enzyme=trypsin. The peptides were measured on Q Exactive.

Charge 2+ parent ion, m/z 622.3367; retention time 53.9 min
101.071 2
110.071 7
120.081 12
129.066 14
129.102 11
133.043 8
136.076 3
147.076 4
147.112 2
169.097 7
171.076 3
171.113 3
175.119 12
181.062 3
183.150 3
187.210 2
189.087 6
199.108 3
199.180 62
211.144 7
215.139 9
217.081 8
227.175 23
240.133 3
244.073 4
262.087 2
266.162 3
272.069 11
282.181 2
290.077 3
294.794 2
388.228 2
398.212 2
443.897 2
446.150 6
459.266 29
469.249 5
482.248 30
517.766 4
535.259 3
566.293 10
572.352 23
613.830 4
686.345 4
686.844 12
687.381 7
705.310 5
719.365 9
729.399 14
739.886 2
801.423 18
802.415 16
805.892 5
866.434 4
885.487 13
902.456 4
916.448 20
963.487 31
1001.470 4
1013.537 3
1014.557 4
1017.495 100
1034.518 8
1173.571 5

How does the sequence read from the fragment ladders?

From precursor m/z 622.3367 and charge 2+, the neutral mass comes to 1242.659 Da.

y series | from C-terminus | start H2O + H+ (19.018):
y1 175.119: +156.101 = R
y3 388.228: +213.109 = a mass that would fit G + R, or N + V
y4 459.266: +71.038 = A
y5 572.352: +113.086 = L/I
y6 687.381: +115.029 = D
y7 801.423: +114.042 = N
y8 916.448: +115.025 = D
y9 1017.495: +101.047 = T
Going from the last y ion to the whole peptide (MH+): 226.17 = a gap consistent with L/I + L/I

So far the sequence reads {226.17}TDNDLA{213.109}R, with masses in place of the unread parts. Read L as L or I.

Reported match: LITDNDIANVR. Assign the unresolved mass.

- LI: calculated 226.168, observed 226.17
- NV: calculated 213.111, observed 213.109
The whole peptide comes to 1242.657 Da, against 1242.659 measured.

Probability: 99%
Labelled peaks:
- y1, 175.119
- int. TD-CO, 189.087
- a2, 199.180
- int. IT, 215.139
- int. TD, 217.081
- b2, 227.175
- y3, 388.228
- int. TDND, 446.150
- y4, 459.266
- y5, 572.352
- y6, 687.381
- y7, 801.423
- y8, 916.448
- y9, 1017.495
Probable second peptide in the scan: IPAPFSGQNVSK/2 at m/z 622.83, with y1 147.112, b2 211.144, b3 282.181, y7 719.365, y8 866.434, y9 963.487